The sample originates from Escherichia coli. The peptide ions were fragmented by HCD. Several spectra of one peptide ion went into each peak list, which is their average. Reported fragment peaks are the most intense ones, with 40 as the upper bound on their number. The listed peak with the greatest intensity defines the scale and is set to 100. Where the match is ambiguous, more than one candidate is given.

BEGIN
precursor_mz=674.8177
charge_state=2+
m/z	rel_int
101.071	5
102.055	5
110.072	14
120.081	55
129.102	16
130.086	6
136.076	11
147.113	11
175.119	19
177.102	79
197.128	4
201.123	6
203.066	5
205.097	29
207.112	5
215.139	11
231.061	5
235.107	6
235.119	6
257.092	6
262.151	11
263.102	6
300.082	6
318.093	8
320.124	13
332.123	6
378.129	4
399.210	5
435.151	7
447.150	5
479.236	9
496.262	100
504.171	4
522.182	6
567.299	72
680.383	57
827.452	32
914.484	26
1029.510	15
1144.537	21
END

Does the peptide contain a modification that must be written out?
No, none to report.

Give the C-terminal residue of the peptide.
R, that is, arginine.

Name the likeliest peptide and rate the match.
GFDDSFLAPHSR
Confidence: 99%
Close rivals: none found

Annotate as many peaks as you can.
175.12: y1
262.15: y2
399.21: y3
496.26: y4
567.30: y5
680.38: y6
827.45: y7
914.48: y8
1029.51: y9
1144.54: y10
205.10: b2
320.12: b3
435.15: b4
522.18: b5
479.24: y4-NH3
504.17: b5-H2O
177.10: a2
203.07: internal DS
207.11: internal SF-CO
231.06: internal DD
235.11: internal SF
235.12: internal PH
263.10: internal FD
300.08: internal DDS-H2O
318.09: internal DDS
378.13: internal FDD
110.07: Imm-H
120.08: Imm-F

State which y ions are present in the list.
y1, y2, y3, y4, y5, y6, y7, y8, y9 and y10.